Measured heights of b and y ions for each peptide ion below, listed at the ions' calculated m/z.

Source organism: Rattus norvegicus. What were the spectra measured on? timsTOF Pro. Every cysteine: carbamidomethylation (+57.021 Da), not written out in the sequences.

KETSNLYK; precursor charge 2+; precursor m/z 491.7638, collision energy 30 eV
310.176 64 y2
423.260 16 y3
446.225 7 b4
537.303 57 y4
560.267 67 b5
624.335 44 y5
673.352 97 b6
725.383 75 y6
836.415 93 b7
854.425 100 y7

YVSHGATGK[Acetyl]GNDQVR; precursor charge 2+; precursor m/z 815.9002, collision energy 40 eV
263.139 50 b2
350.171 41 b3
402.246 77 y3
487.230 94 b4
517.273 40 y4
544.251 49 b5
615.289 72 b6
631.316 33 y5
688.337 35 y6
716.336 69 b7
773.358 33 b8
858.443 56 y7
915.464 100 y8
943.463 42 b9
1000.485 7 b10
1016.512 62 y9
1087.549 27 y10
1114.528 20 b11
1144.571 38 y11
1229.555 16 b12
1281.629 8 y12
1368.661 38 y13

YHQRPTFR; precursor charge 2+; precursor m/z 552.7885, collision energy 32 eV
301.130 88 b2
429.188 46 b3
520.288 100 y4
585.289 27 b4
676.389 45 y5
783.390 19 b6
804.448 5 y6
930.458 34 b7

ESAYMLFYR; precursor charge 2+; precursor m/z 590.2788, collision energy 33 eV
451.182 56 b4
485.251 79 y3
598.335 100 y4
729.375 71 y5
892.439 33 y6
963.476 22 y7

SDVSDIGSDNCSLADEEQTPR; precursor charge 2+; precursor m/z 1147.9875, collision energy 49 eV
272.172 78 y2
302.135 100 b3
501.278 52 y4
504.194 61 b5
617.278 75 b6
630.321 83 y5
674.299 35 b7
759.363 47 y6
874.390 76 y7
876.358 58 b9
945.427 82 y8
1145.543 37 y10
1150.432 23 b11
1419.617 9 y12
1421.585 47 b14

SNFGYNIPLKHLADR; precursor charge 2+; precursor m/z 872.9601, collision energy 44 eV
202.082 23 b2
361.183 9 y3
406.172 31 b4
474.267 33 y4
569.235 63 b5
611.326 24 y5
683.278 35 b6
739.421 40 y6
796.362 29 b7
852.505 5 y7
893.415 5 b8
949.558 100 y8
1062.642 21 y9
1134.594 31 b10
1176.685 26 y10
1339.748 28 y11
1384.737 18 b12
1396.770 30 y12
1543.838 22 y13
1570.801 6 b14

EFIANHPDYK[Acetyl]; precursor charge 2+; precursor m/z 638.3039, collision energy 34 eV
277.118 23 b2
352.187 38 y2
390.202 20 b3
461.239 17 b4
467.214 22 y3
564.266 100 y4
575.282 21 b5
701.325 19 y5
712.341 18 b6
815.368 32 y6
886.405 85 y7
924.421 18 b8
999.489 44 y8
1087.484 18 b9
1146.558 4 y9

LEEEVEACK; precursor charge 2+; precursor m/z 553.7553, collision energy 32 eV
307.143 8 y2
372.177 51 b3
501.219 60 b4
507.223 36 y4
606.292 43 y5
729.330 28 b6
735.334 64 y6
864.377 100 y7
993.419 21 y8

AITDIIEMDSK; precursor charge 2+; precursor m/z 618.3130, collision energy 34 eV
401.203 100 b4
480.212 52 y4
609.255 71 y5
722.339 98 y6
835.423 60 y7
950.450 12 y8
1051.498 27 y9